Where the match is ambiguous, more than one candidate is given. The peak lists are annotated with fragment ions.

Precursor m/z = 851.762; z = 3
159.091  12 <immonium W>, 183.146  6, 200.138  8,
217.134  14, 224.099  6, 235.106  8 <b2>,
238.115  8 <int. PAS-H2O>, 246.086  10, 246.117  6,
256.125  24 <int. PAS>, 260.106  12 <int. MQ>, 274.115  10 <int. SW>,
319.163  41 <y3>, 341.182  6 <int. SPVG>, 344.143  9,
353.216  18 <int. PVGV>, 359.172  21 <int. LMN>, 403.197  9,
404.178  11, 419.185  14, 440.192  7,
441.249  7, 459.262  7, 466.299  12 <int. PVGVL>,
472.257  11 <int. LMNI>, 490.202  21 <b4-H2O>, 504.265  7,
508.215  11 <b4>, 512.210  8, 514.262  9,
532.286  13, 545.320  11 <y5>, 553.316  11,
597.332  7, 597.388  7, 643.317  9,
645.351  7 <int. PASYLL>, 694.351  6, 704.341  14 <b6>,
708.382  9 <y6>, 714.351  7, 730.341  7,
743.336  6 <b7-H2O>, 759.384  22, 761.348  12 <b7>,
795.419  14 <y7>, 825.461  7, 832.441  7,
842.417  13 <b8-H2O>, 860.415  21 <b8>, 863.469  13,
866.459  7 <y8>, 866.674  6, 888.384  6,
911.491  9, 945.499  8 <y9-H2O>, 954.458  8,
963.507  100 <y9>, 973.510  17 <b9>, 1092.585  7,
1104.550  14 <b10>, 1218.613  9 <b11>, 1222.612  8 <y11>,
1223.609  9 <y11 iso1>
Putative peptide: FSWSPVGVLMNIMQPASYLLN[Deamidated]GK (90%)
Mods: deamidation on N21; Chemical formula: C118H181N27O32S2; Monoisotopic mass: 2552.2807 Da; Matched intensity: 63%; Bonds covered: 15 of 22; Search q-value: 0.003; Measured neutral mass: 2552.264 Da

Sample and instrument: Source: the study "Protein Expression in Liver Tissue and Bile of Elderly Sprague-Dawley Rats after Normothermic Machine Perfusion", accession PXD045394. The sample under study is from Rattus norvegicus. Liver tissue homogenized and lyophilized; bile after 6 h perfusion; FASP digestion and desalting; nanoHPLC (UltiMate 3000) coupled to ESI-QTOF Impact II; ProteinScape label-free quantification, emPAI for bile. Recorded for this sample: strain: Sprague-Dawley; material: liver tissue. Digestion protease: trypsin. Mass spectrometer: impact II.